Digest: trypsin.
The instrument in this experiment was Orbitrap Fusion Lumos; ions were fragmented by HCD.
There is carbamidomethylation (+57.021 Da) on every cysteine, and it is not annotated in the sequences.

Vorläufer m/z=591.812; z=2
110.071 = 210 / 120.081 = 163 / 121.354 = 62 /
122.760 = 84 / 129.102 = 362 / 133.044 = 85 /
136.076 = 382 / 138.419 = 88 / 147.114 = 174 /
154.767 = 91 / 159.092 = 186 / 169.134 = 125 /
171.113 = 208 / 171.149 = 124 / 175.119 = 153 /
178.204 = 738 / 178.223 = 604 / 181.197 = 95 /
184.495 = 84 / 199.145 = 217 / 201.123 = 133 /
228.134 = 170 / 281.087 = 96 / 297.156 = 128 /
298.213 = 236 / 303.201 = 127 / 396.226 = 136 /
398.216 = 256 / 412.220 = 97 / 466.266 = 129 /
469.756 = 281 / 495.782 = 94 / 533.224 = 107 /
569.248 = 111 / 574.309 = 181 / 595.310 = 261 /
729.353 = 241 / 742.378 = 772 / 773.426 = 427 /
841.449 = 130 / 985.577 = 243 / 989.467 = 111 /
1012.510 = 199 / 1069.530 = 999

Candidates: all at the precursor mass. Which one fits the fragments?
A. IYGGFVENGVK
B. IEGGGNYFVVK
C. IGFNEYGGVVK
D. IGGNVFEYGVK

Answer: D
Matching the b and y ions to the spectrum gives 3 for A, 2 for B, 4 for C and 10 for D.

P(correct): 0.99
Identified fragments:
y_10: 1069.53
y_6: 742.38
Y immonium: 136.08
y_1-H2O: 129.10
y_5: 595.31
b_2: 171.11
y_9: 1012.51
y_1: 147.11
b_3: 228.13
F immonium: 120.08
y_7: 841.45
y_4: 466.27
y_3: 303.20
y_7-H2O^2: 412.22